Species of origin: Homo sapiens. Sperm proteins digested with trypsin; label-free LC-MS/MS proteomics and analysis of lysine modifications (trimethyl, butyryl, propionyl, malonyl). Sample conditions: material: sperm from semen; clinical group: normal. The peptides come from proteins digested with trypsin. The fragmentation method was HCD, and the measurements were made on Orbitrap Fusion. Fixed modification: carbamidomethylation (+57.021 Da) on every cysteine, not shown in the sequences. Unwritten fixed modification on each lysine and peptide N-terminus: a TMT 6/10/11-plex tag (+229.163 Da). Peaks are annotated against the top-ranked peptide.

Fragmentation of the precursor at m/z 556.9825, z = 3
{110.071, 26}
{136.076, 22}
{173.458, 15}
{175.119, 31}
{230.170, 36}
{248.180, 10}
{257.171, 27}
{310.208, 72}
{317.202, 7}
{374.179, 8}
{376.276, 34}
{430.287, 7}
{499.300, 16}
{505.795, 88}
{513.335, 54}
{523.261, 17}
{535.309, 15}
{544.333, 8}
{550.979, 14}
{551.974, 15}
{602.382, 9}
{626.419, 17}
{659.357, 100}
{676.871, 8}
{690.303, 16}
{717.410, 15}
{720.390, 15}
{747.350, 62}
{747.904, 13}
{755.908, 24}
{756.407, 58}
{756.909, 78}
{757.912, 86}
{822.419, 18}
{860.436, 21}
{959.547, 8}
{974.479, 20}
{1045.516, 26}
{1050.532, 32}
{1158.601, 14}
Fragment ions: 175.119 is y1 +R; 310.208 is y3^2 +SK; 505.795 is y6^2 +YLD; 676.871 is y9^2 +LND; 317.202 is b1 +S; 430.287 is b2 +L; 544.333 is b3 +N; 659.357 is b4 +D; 822.419 is b5 +Y; 1050.532 is b7 +LD; 602.382 is y3-NH3; 717.410 is y4-NH3; 550.979 is p-H2O^3; 136.076 is imm. Y; 230.170 is whole tag
Sequence: SLNDYLDSKR [high]
PTMs: only the fixed ones | Monoisotopic mass: 1667.9248 Da | Error: +0.5 ppm | Bond coverage: 7 of 9 | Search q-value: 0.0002 | Protein match: Dynein axonemal heavy chain 10 (DNAH10, Q8IVF4) | Position in protein: 1553-1562 | Measured neutral mass: 1667.926 Da | Stretches of unproven order: L6-D7, S8-K9